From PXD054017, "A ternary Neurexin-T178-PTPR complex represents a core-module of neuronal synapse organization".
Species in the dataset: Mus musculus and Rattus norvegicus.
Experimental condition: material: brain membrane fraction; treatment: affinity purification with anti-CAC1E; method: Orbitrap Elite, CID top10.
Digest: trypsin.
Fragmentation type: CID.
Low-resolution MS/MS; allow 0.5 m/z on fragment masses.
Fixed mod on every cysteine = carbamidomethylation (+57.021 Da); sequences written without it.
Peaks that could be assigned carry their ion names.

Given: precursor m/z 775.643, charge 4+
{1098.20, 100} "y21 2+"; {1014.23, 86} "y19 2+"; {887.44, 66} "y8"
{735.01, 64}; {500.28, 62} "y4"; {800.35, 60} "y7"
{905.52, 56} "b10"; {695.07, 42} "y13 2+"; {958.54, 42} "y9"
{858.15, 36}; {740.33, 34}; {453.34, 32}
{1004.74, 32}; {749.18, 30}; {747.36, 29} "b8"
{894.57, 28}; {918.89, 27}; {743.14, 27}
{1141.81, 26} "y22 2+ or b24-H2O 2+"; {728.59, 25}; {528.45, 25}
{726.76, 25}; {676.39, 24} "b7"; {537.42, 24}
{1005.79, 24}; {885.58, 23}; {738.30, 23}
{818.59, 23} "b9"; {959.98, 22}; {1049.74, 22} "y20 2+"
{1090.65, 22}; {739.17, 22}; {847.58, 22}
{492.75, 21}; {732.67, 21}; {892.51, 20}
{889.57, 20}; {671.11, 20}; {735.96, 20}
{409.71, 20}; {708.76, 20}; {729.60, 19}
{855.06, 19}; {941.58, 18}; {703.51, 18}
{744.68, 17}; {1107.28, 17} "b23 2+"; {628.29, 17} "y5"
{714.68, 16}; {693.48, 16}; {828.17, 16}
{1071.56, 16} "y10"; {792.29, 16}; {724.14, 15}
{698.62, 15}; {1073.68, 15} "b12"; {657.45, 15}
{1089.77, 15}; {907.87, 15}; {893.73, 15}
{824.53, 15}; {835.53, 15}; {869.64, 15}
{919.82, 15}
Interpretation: TM[+15.9949]ATAALAASPAPVSNLQGPYLASGDQPLDR (90%)
Intensity explained: 41%
Cleavages seen: 13 of 30